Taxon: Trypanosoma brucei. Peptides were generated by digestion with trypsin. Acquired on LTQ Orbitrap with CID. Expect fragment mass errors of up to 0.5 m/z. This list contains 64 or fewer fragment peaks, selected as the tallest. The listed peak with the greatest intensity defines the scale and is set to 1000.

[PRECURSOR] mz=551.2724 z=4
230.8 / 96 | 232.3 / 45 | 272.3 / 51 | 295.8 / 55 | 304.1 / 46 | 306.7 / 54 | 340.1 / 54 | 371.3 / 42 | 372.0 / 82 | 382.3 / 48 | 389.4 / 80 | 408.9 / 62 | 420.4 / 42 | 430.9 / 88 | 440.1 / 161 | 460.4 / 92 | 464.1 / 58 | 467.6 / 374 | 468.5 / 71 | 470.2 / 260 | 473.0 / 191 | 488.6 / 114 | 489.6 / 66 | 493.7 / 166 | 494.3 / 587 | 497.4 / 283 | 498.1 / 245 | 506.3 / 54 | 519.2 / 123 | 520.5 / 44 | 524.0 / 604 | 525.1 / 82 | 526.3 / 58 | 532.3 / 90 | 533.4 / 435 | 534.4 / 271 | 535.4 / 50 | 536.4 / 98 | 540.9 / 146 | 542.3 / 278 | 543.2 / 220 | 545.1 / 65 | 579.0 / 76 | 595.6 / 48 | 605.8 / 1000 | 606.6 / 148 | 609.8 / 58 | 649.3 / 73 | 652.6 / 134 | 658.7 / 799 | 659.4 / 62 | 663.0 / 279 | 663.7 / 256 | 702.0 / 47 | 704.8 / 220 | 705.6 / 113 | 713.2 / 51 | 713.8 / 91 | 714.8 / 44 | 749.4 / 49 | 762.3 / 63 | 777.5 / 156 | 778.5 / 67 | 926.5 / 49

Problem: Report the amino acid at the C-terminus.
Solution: That is arginine (R).

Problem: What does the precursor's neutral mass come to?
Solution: 2201.060 Da, found by subtracting 1.00728 from the m/z and multiplying the difference by 4.

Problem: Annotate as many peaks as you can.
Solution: {"272.3": "y2 +PR", "524.0": "y8++", "605.8": "y9++ +Y", "663.0": "y10++ +D", "713.8": "y11++ +T", "649.3": "b5", "389.4": "b6++ +K", "497.4": "b8++ +TD", "579.0": "b9++ +Y", "467.6": "b11+++ or y7++", "777.5": "y12++ or b6"}

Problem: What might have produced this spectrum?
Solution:
1. TEFRDKTDYIMYNPRPR (prob. 99%)

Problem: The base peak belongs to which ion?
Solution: m/z 605.8 = y9++; the last 9 residues (YIMYNPRPR), charge 2+.